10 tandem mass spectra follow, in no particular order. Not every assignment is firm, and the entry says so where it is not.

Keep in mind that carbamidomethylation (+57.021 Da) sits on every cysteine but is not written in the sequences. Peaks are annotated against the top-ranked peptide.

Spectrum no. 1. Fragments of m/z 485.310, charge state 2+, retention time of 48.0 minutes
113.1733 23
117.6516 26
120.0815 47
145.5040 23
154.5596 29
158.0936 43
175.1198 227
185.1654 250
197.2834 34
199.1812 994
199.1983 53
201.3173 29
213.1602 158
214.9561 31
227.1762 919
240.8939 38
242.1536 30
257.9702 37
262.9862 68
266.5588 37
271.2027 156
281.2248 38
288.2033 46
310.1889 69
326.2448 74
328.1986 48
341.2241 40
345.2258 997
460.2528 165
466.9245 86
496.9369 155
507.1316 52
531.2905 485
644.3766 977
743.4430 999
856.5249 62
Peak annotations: 158.0936 y1-NH3 | 175.1198 y1 | 185.1654 int(LV-CO) | 199.1812 a2 | 213.1602 int(LV) | 227.1762 b2 | 288.2033 y2 | 326.2448 b3 | 328.1986 y3-NH3 | 345.2258 y3 | 460.2528 y4 | 531.2905 y5 | 644.3766 y6 | 743.4430 y7 | 856.5249 y8
Candidate: LLVLADGLR, probability 99%
Molecular formula: C44H80N12O12 | Matched intensity: 85% | Protein match: Protein zwilch homolog (ZWILCH, Q9H900) | Taxon: Homo sapiens

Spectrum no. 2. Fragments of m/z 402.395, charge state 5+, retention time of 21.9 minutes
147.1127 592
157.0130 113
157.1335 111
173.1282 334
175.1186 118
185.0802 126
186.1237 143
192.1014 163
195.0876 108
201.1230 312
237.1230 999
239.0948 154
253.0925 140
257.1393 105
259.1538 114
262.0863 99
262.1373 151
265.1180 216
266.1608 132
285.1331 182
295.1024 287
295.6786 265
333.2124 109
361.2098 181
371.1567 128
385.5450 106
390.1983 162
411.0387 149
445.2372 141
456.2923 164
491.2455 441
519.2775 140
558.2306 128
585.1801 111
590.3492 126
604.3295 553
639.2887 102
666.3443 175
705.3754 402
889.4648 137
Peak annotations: 147.1127 y1 | 237.1230 a2 | 262.1373 y2 | 265.1180 b2 | 295.6786 y5++ | 361.2098 y3 | 385.5450 y10+++ | 445.2372 y8++ | 590.3492 y5 | 705.3754 y6 | 889.4648 y8
Candidate: TYTCNVDHKPSN(+0.98)TKVDK, probability 99%
Molecular formula: C84H134N24O31S | Matched intensity: 39%

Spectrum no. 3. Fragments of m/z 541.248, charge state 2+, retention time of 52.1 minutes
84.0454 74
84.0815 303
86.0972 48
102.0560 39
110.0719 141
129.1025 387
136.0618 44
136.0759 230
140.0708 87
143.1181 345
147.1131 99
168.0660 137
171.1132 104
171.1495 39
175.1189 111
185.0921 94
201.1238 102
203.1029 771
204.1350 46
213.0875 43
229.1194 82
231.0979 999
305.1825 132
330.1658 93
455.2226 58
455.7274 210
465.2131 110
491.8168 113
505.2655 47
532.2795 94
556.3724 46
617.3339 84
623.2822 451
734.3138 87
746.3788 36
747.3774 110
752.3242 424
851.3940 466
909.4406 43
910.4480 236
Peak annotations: 84.0454 E-H2O immonium | 84.0815 K-NH3 immonium | 102.0560 E immonium | 129.1025 y1-H2O | 147.1131 y1 | 201.1238 int(EV-CO) | 203.1029 a2 | 204.1350 y2 | 213.0875 b2-H2O | 229.1194 int(EV) | 231.0979 b2 | 305.1825 y3 | 330.1658 b3 | 465.2131 y4 | 623.2822 y6 | 734.3138 y7-H2O | 752.3242 y7 | 851.3940 y8
Candidate: TEVEGTCTGK, probability 99%
Molecular formula: C42H72N12O19S | Matched intensity: 66% | Protein match: DNA-directed RNA polymerase II subunit RPB7 (POLR2G, P62487) | Taxon: Homo sapiens

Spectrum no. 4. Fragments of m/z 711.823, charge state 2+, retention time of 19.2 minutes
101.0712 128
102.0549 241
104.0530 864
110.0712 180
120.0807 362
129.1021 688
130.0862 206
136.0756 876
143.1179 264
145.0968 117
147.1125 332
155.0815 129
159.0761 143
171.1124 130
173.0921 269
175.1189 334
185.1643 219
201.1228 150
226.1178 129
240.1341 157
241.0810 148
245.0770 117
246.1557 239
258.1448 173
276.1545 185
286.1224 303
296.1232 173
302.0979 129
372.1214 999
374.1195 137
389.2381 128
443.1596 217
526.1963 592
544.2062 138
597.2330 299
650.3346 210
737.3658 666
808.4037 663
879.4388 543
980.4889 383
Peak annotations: 101.0712 Q immonium | 102.0549 E immonium | 104.0530 M immonium | 129.1021 y1-H2O | 130.0862 y1-NH3 | 145.0968 int(AT-CO) | 147.1125 y1 | 155.0815 int(AT-H2O) | 159.0761 int(AS) | 173.0921 int(AT) | 201.1228 int(SL) | 241.0810 b2 | 258.1448 y2-H2O | 276.1545 y2 | 372.1214 b3 | 389.2381 y3 | 443.1596 b4 | 526.1963 b5-H2O | 544.2062 b5 | 597.2330 b6-H2O | 650.3346 y6 | 737.3658 y7 | 808.4037 y8 | 879.4388 y9 | 980.4889 y10
Candidate: (-17.03)-QEMATAASSSSLEK, probability 99%
Molecular formula: C57H95N15O25S | Matched intensity: 70%

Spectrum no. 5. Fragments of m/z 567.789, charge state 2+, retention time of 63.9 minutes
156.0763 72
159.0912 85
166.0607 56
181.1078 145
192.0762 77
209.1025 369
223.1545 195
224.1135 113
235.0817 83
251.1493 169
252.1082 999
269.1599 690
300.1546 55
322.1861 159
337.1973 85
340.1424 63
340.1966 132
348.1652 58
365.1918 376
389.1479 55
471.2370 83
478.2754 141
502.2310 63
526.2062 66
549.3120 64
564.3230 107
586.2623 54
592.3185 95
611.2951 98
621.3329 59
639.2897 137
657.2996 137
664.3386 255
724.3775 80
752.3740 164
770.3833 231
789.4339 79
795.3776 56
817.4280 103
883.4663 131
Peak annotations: 181.1078 int(AH-CO) | 209.1025 int(AH) | 224.1135 a2 | 251.1493 y2-H2O | 252.1082 b2 | 269.1599 y2 | 300.1546 int(LAD) | 322.1861 y3-H2O | 337.1973 a3 | 340.1424 int(MAH) | 340.1966 y3 | 365.1918 b3 | 389.1479 int(ADMA) | 471.2370 y4 | 478.2754 b4 | 549.3120 b5 | 586.2623 y5 | 639.2897 y6-H2O | 657.2996 y6 | 664.3386 b6 | 752.3740 y7-H2O | 770.3833 y7 | 795.3776 b7 | 883.4663 y8
Candidate: (+43.01)-AHLLADMAHI, probability 99%
Molecular formula: C49H79N15O14S | Matched intensity: 78% | Protein match: Serine hydroxymethyltransferase, mitochondrial (SHMT2, P34897) | Taxon: Homo sapiens

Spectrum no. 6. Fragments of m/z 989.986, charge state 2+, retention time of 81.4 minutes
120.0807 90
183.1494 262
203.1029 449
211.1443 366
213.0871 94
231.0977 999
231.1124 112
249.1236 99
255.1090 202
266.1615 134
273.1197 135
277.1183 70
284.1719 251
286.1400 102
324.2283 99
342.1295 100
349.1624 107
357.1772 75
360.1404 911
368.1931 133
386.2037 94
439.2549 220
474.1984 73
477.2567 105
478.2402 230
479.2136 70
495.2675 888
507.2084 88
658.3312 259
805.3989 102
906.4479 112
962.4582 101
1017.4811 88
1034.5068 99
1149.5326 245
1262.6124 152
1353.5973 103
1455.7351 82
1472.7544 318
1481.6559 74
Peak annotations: 120.0807 F immonium | 183.1494 int(PL-CO) | 203.1029 a2 | 211.1443 int(PL) | 213.0871 b2-H2O | 231.0977 b2 | 231.1124 int(TF-H2O) | 249.1236 int(TF) | 266.1615 y2-H2O | 277.1183 int(EF) | 284.1719 y2 | 324.2283 int(PLI) | 342.1295 b3-H2O | 349.1624 int(PNH) | 357.1772 int(IDQ) | 360.1404 b3 | 439.2549 int(PLID) | 477.2567 y4-H2O | 478.2402 y4-NH3 | 479.2136 a4 | 495.2675 y4 | 507.2084 b4 | 658.3312 y5 | 805.3989 y6 | 906.4479 y7 | 1017.4811 y8-NH3 | 1034.5068 y8 | 1149.5326 y9 | 1262.6124 y10 | 1455.7351 y12-NH3 | 1472.7544 y12
Candidate: TEEFPLIDQTFYPNHK, probability 99%
Molecular formula: C92H131N21O28 | Matched intensity: 88% | Protein match: Synapsin-1 (SYN1, P17600) | Taxon: Homo sapiens

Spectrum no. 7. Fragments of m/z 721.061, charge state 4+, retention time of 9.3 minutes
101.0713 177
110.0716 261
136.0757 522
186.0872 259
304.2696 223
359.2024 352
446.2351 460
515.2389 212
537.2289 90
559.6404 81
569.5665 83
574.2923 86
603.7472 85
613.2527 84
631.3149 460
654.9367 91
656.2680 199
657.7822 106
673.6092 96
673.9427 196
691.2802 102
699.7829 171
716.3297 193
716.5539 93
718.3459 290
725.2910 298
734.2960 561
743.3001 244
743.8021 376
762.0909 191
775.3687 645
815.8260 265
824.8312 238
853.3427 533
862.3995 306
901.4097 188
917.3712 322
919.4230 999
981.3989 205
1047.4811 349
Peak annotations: 101.0713 Q immonium | 110.0716 H immonium | 136.0757 Y immonium | 186.0872 int(GQ) | 359.2024 y3 | 446.2351 y4 | 515.2389 y11-H2O++ | 574.2923 y5 | 603.7472 b13-H2O++ | 631.3149 y6 | 656.2680 b14++ | 673.6092 b21+++ | 673.9427 b21+++ isotope | 699.7829 b15++ | 716.5539 prec-NH3++++ | 718.3459 y7 | 734.2960 b16-H2O++ | 743.3001 b16++ | 743.8021 b16++ isotope | 775.3687 y8 | 815.8260 b17-H2O++ | 824.8312 b17++ | 853.3427 b18++ | 862.3995 y9 | 901.4097 y10-H2O | 917.3712 b19++ | 919.4230 y10 | 981.3989 b20++ | 1047.4811 y11
Candidate: SSSHGQHGSGSSQSSSYGQQGSGSGQSPSR picked at isotope +1, probability 90%
Molecular formula: C110H170N42O50 | Matched intensity: 86% | Protein match: Hornerin (HRNR, Q86YZ3) | Taxon: Homo sapiens

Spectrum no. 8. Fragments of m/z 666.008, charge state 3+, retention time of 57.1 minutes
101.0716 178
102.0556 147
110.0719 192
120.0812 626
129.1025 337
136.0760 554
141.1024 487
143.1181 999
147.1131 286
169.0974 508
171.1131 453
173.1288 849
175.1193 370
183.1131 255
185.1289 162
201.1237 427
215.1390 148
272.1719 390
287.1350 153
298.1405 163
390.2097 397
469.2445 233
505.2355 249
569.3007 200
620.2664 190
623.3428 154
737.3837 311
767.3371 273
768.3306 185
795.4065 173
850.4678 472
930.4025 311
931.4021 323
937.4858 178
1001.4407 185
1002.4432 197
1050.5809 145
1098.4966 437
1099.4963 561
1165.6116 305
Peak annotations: 101.0716 Q immonium | 120.0812 F immonium | 136.0760 Y immonium | 175.1193 y1 | 390.2097 y3 | 469.2445 b5-NH3 | 505.2355 y4 | 620.2664 y5 | 737.3837 b14-H2O++ | 767.3371 y6 | 795.4065 b15-NH3++ | 930.4025 y7 | 931.4021 y7 isotope | 1001.4407 y8 | 1002.4432 y8 isotope | 1098.4966 y9 | 1099.4963 y9 isotope
Candidate: TAKNAVITVPAYFN(+0.98)DSQR, probability 90%
Molecular formula: C88H138N24O29 | Matched intensity: 42% | Protein match: Stress-70 protein, mitochondrial (HSPA9, P38646) | Taxon: Homo sapiens

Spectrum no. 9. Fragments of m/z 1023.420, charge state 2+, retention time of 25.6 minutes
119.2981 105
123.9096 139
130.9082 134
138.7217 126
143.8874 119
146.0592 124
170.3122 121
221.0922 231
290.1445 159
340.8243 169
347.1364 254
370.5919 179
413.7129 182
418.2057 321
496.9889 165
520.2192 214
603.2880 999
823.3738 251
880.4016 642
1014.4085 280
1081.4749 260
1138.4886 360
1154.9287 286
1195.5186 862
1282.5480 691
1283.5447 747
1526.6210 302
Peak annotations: 221.0922 b2 | 290.1445 y2 | 418.2057 y3 | 520.2192 b5 | 603.2880 y5 | 823.3738 y7 | 880.4016 y8 | 1014.4085 prec-NH3++ | 1081.4749 y11 | 1138.4886 y12 | 1195.5186 y13 | 1282.5480 y14 | 1283.5447 y14 isotope
Candidate: GYGNQDQSGGGGSGGYGQQDR picked at isotope +1, probability 80%; else GYGNQDQ(+0.98)SGGGGSGGYGQQDR, probability 10%
Either deamidation, or the instrument picked a heavier isotope.
Protein match: RNA-binding protein FUS (FUS, P35637) | Taxon: Homo sapiens

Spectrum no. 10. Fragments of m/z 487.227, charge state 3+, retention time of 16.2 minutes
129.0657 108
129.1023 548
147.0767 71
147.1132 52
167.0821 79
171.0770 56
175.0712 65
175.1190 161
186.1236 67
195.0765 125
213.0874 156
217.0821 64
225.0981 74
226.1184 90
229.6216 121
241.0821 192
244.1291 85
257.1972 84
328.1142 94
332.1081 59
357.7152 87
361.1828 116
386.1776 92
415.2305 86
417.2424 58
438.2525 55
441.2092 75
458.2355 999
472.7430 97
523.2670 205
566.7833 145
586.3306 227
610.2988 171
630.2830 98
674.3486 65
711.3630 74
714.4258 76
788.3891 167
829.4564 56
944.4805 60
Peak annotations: 147.0767 int(SS-CO) | 175.0712 int(SS) | 175.1190 y1 | 213.0874 a2 | 217.0821 int(ES) | 229.6216 y4++ | 241.0821 b2 | 244.1291 int(DK) | 257.1972 int(KK) | 328.1142 b3 | 332.1081 int(TDD) | 357.7152 y6++ | 361.1828 y3 | 415.2305 y7++ | 441.2092 y4-NH3 | 458.2355 y4 | 472.7430 y8++ | 523.2670 y9++ | 566.7833 y10++ | 586.3306 y5 | 610.2988 y11++ | 714.4258 y6 | 829.4564 y7 | 944.4805 y8
Candidate: (-17.03)-QESSTDDKKPGER, probability 99%
Molecular formula: C58H94N18O26 | Matched intensity: 66% | Protein match: Signal peptidase complex subunit 1 (SPCS1, Q9Y6A9) | Taxon: Homo sapiens

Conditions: Taxon: Homo sapiens. Frag. method: HCD.